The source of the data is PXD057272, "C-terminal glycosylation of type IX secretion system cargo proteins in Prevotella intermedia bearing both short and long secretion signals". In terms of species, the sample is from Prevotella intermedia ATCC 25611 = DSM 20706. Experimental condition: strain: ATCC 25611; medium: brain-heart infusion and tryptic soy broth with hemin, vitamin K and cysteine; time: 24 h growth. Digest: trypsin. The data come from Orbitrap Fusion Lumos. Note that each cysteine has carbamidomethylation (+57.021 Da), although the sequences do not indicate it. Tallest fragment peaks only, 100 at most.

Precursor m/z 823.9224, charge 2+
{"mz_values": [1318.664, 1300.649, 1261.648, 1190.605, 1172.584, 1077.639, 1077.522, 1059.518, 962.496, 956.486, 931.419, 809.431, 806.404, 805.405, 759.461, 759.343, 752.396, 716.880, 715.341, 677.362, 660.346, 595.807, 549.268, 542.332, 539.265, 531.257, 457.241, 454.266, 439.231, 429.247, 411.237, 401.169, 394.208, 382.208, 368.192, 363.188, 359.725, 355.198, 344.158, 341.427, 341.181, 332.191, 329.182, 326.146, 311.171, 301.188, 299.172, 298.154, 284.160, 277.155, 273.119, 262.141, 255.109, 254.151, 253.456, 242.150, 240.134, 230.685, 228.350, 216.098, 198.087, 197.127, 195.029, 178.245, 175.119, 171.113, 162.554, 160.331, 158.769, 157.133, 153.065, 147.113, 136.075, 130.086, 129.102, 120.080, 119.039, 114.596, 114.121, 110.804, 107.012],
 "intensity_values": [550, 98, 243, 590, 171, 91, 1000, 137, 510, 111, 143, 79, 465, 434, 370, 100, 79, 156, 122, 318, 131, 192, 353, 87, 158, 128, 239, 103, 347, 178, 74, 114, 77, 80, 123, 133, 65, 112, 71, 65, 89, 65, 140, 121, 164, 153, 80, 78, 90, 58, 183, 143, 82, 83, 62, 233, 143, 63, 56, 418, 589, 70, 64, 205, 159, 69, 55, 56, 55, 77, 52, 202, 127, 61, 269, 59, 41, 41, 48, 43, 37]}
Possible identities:
1) GSALGALN[+0.9840]GVEKWTDK	confident
PTMs: deamidation on N8
Formula: C72H115N19O25
Calculated mass: 1645.8312 Da
Error: -0.5 ppm
Share of listed intensity explained: 62%
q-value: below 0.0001
Order not fixed by the main ion series: G1-A3, G9-V10
Fragment matches:
y9 1077.522
y10 1190.605
b3-H2O 198.087
y12 1318.664
y8 962.496
y6 806.404
b3 216.098
y4 549.268
b6-H2O 439.231
y5 677.362
y1-H2O 129.102
y11 1261.648
b6 457.241
ALG internal 242.150
y1 147.113
y10++ 595.807
a6 429.247
b4-H2O 311.171
y9++ 539.265
a4 301.188
y2 262.141
b4 329.182
y9-H2O 1059.518
y3 363.188
y4-H2O 531.257
b5-H2O 368.192
N[+0.9840]GVE internal 401.169
y12-H2O 1300.649
LG internal 171.113
y1-NH3 130.086